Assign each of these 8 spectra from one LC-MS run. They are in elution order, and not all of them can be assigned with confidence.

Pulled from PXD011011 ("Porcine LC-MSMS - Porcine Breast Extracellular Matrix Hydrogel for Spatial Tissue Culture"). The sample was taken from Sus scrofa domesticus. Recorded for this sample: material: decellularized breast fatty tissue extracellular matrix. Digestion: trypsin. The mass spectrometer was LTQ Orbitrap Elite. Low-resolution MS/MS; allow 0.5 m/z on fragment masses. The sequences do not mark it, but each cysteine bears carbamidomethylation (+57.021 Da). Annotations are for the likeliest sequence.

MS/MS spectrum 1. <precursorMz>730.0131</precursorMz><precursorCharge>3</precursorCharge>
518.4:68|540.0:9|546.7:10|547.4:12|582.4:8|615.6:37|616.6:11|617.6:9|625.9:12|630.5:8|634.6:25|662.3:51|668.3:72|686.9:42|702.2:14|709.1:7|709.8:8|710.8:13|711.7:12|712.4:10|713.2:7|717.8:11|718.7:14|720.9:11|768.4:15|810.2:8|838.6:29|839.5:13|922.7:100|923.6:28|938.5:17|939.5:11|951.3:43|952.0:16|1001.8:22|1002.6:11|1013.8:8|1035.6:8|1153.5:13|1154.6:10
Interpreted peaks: {"922.7": "y20²⁺", "668.3": "y22³⁺", "518.4": "y11²⁺", "951.3": "y21²⁺", "615.6": "y20³⁺", "838.6": "y18²⁺", "634.6": "y21³⁺", "1001.8": "y22²⁺", "938.5": "y10", "768.4": "y8", "710.8": "b16²⁺", "1153.5": "b13", "625.9": "b14²⁺", "939.5": "y10 M+1", "1154.6": "b13 M+1", "546.7": "y12²⁺", "582.4": "y13²⁺", "1035.6": "y11", "810.2": "y17²⁺"}
Proposed peptide: GETGPAGRP[+15.9949]GEAGPP[+15.9949]GPP[+15.9949]GPAGEK (prob. 0.35)
Measured neutral mass: 2187.017 Da

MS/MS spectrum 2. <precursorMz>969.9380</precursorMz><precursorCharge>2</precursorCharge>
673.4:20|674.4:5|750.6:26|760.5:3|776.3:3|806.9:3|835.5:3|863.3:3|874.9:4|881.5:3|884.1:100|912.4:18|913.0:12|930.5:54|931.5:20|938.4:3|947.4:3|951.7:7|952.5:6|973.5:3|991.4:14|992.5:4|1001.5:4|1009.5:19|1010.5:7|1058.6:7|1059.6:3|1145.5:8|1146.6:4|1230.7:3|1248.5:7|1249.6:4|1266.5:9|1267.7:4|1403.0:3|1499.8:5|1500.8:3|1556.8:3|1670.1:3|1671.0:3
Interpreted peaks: {"884.1": "y20²⁺", "930.5": "y10", "750.6": "y17²⁺", "931.5": "y10 M+1", "673.4": "y7", "1009.5": "b12", "912.4": "y21²⁺ or y10-H2O", "991.4": "b12-H2O", "1266.5": "b15", "1145.5": "y13", "1010.5": "b12 M+1", "1058.6": "y12", "1248.5": "b15-H2O", "674.4": "y7 M+1", "1499.8": "y17", "1267.7": "b15 M+1", "874.9": "y20-H2O²⁺", "1146.6": "y13 M+1", "992.5": "b12-H2O M+1", "1001.5": "y11", "776.3": "b9-H2O", "863.3": "b10-H2O", "1556.8": "y18", "1059.6": "y12 M+1", "938.4": "b11", "760.5": "y8", "835.5": "y19²⁺", "1500.8": "y17 M+1", "881.5": "b10"}
Proposed peptide: DGPP[+15.9949]GPP[+15.9949]GSSGAP[+15.9949]GSP[+15.9949]GVSGP[+15.9949]K (prob. 0.70)
Measured neutral mass: 1937.861 Da

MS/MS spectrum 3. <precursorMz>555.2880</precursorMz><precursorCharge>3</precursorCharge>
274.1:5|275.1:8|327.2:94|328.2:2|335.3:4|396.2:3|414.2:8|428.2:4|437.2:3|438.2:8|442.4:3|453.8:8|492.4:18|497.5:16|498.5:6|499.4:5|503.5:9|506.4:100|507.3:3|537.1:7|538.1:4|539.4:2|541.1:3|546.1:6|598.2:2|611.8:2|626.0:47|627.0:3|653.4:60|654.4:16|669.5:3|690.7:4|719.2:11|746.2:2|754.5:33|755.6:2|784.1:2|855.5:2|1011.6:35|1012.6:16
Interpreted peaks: {"506.4": "b11²⁺", "327.2": "y3-H2O or y7²⁺", "653.4": "y7", "626.0": "y13²⁺", "1011.6": "b11", "754.5": "y16²⁺", "1012.6": "b11 M+1", "497.5": "b11-H2O²⁺ or y16-H2O³⁺", "654.4": "y7 M+1", "719.2": "y15²⁺", "503.5": "y16³⁺", "453.8": "y10-H2O²⁺", "414.2": "b5", "428.2": "b9²⁺", "690.7": "y14²⁺", "541.1": "y11²⁺", "442.4": "y4", "855.5": "b9", "611.8": "b14²⁺"}
Proposed peptide: GVAGEP[+15.9949]GRDGVPGGPGLR (prob. 0.70)
Measured neutral mass: 1662.842 Da

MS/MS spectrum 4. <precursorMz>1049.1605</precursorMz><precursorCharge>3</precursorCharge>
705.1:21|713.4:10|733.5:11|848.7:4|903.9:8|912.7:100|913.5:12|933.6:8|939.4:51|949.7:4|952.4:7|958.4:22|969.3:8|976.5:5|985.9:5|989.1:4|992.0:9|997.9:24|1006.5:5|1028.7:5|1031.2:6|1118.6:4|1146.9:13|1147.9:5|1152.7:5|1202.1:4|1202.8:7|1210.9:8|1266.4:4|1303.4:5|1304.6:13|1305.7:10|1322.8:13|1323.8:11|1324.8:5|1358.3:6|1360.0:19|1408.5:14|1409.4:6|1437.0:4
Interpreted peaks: {"912.7": "y19²⁺", "939.4": "y29³⁺", "997.9": "y21²⁺", "958.4": "y30³⁺", "705.1": "y14²⁺", "1360.0": "y28²⁺", "1408.5": "y29²⁺ or y14", "1304.6": "b14-H2O", "1322.8": "b14", "1146.9": "y24²⁺", "1323.8": "b14 M+1", "733.5": "y15²⁺", "713.4": "y7", "992.0": "y31³⁺", "1210.9": "y25²⁺", "969.3": "y20²⁺", "1303.4": "y27²⁺", "1152.7": "b12", "1006.5": "b11-H2O", "1437.0": "y30²⁺"}
Proposed peptide: GDTGPP[+15.9949]GQQGLQGLP[+15.9949]GTSGPP[+15.9949]GENGKP[+15.9949]GEP[+15.9949]GPK (prob. 0.30)
Measured neutral mass: 3144.460 Da

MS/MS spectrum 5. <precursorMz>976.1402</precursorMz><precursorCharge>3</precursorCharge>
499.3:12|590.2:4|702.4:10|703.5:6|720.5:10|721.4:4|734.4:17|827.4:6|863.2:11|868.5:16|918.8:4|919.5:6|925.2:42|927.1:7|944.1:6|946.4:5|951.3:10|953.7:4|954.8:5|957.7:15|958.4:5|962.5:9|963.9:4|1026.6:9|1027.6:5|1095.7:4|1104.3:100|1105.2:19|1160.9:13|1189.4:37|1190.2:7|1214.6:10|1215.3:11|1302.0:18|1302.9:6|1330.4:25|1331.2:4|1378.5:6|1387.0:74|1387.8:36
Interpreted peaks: {"1104.3": "y24²⁺", "1387.0": "y30²⁺", "925.2": "y30³⁺", "1189.4": "y26²⁺", "1330.4": "y29²⁺", "1302.0": "y28²⁺", "734.4": "y15²⁺", "868.5": "y28³⁺", "1160.9": "y25²⁺", "499.3": "y5", "863.2": "y18²⁺", "702.4": "b8-H2O", "951.3": "b21²⁺ or y31-H2O³⁺", "720.5": "b8", "1214.6": "b27²⁺", "962.5": "y21²⁺", "1026.6": "y11", "927.1": "y20²⁺", "827.4": "y17²⁺", "1027.6": "y11 M+1", "953.7": "y21-H2O²⁺"}
Proposed peptide: GPP[+15.9949]GPQGLP[+15.9949]GLAGAAGEP[+15.9949]GRDGNPGSDGLPGR (prob. 0.30) or GPP[+15.9949]GPQGLP[+15.9949]GLAGAAGEPGRDGNP[+15.9949]GSDGLPGR (prob. 0.05)
Measured neutral mass: 2925.399 Da

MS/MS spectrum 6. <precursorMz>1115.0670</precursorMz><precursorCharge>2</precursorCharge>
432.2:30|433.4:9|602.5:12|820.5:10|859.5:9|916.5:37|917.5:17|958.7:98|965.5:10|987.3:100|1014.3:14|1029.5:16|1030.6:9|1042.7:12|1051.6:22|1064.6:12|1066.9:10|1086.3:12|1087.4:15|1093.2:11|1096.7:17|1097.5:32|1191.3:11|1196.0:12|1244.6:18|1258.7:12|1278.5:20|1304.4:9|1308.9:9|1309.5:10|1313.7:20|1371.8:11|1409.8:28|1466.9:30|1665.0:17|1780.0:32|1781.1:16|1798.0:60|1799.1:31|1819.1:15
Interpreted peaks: {"987.3": "y21²⁺", "958.7": "y20²⁺", "1798.0": "b20", "916.5": "y9", "1780.0": "b20-H2O", "1799.1": "b20 M+1", "432.2": "y4", "1466.9": "y15", "1409.8": "y14", "1313.7": "b15", "1665.0": "y17", "1029.5": "y10", "1781.1": "b20-H2O M+1", "1819.1": "y19", "1087.4": "b13", "602.5": "y6", "820.5": "b10", "859.5": "y8", "433.4": "y4 M+1"}
Proposed peptide: GAQGPPGPTGPP[+15.9949]GLIGEQGIP[+15.9949]GSR (prob. 0.70)
Measured neutral mass: 2228.119 Da

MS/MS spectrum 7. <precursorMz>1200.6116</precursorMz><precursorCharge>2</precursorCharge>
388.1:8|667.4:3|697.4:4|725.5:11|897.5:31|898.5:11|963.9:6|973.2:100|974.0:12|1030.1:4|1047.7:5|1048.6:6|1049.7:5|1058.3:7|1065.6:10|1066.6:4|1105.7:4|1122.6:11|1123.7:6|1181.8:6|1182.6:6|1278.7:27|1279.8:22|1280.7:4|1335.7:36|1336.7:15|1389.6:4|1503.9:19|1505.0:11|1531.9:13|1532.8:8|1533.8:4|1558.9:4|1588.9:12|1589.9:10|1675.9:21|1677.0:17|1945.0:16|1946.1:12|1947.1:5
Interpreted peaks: {"973.2": "y22²⁺", "1335.7": "y15", "897.5": "y10", "1278.7": "y14", "1279.8": "y14 M+1", "1675.9": "y19", "1503.9": "b17", "1677.0": "y19 M+1", "1945.0": "y22", "1336.7": "y15 M+1", "1531.9": "y17", "1588.9": "y18", "1946.1": "y22 M+1", "1122.6": "b13", "725.5": "b8", "898.5": "y10 M+1", "1505.0": "b17 M+1", "1589.9": "y18 M+1", "1065.6": "b12", "388.1": "y4", "1532.8": "y17 M+1", "1058.3": "y24²⁺", "1181.8": "y13", "1048.6": "b12-NH3", "1123.7": "b13 M+1", "1182.6": "y13 M+1", "1047.7": "b12-H2O", "1049.7": "b12-NH3 M+1", "697.4": "a8", "1066.6": "b12 M+1"}
Proposed peptide: GEVGLP[+15.9949]GVSGPVGPP[+15.9949]GNPGANGLP[+15.9949]GAK (prob. 0.30) or GEVGLP[+15.9949]GVSGPVGPP[+15.9949]GNP[+15.9949]GANGLPGAK (prob. 0.05)
Measured neutral mass: 2399.209 Da

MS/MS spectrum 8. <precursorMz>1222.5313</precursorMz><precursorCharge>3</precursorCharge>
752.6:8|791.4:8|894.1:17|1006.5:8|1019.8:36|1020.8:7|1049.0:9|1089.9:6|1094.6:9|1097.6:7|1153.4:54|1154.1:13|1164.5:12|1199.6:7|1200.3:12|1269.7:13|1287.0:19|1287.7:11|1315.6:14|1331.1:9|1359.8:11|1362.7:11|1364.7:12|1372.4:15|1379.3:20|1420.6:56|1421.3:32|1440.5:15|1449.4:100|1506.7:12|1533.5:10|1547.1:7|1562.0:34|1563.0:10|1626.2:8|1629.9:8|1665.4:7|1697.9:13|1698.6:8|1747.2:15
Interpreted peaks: no ion series assigned
Proposed peptide: no reliable match
Measured neutral mass: 3664.572 Da